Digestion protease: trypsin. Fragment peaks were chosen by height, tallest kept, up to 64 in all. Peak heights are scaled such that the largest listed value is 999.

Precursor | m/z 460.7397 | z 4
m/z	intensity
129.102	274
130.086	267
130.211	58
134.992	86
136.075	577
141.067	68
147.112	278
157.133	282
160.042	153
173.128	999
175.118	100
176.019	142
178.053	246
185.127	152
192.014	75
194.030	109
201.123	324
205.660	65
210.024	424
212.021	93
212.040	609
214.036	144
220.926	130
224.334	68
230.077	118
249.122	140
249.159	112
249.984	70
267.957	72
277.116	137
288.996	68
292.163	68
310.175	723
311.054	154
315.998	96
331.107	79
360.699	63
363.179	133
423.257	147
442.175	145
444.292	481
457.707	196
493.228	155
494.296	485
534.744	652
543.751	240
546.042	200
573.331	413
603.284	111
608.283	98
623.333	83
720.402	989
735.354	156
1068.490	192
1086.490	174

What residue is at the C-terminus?
Lysine, symbol K.

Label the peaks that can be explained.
[(147.112, "y1"), (310.175, "y2"), (423.257, "y3"), (494.296, "y4"), (230.077, "b2"), (457.707, "b7^2"), (493.228, "b8^2"), (1086.490, "b9"), (543.751, "b9^2"), (129.102, "y1-18"), (130.086, "y1-17"), (292.163, "y2-18"), (1068.490, "b9-18"), (534.744, "b9-18^2"), (608.283, "b10-18^2"), (136.075, "imm. Y")]

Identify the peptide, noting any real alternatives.
NDIHRYDATFIAIYK
Confidence: 0.99

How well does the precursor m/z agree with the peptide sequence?
Using the theoretical m/z of 460.7402, one obtains an error of -1.0 ppm.

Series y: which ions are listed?
y1, y2, y3 and y4.